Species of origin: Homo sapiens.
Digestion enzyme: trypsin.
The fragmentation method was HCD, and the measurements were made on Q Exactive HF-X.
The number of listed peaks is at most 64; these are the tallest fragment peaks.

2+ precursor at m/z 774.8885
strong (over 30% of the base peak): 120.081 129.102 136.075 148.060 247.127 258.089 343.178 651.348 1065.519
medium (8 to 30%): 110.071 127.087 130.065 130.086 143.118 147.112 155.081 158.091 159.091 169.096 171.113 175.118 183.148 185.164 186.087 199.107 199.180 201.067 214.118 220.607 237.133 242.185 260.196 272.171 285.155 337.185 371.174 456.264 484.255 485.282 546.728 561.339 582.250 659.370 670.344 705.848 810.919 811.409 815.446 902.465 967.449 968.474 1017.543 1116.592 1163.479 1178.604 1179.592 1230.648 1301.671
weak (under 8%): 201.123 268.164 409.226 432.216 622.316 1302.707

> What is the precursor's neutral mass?
1547.762 Da, where the mass equals 2 times (m/z − 1.00728).

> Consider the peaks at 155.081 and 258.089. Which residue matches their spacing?
The gap equals 103.008 and corresponds to cysteine (C), which has a residue mass of 103.009.

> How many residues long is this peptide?
Residue count: 14.

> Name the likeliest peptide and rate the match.
GPCIIYNEDNGIIK (very strong)

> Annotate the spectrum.
127.087	a2
129.102	y1-H2O
130.086	y1-NH3
136.075	imm. Y
147.112	y1
155.081	b2
242.185	y2-H2O
258.089	b3
260.196	y2
285.155	internal NGI
343.178	a4
371.174	b4
456.264	a5
484.255	b5
659.370	y6
902.465	y8
1065.519	y9
1178.604	y10

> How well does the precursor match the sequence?
The calculated m/z equals 774.8900; accordingly, the error equals -1.9 ppm.

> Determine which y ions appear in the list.
y1, y2, y6, y8, y9 and y10.

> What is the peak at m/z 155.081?
Peak m/z 155.081 -> b2: the first 2 residues (GP), charge 1+.

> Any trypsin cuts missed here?
None were missed.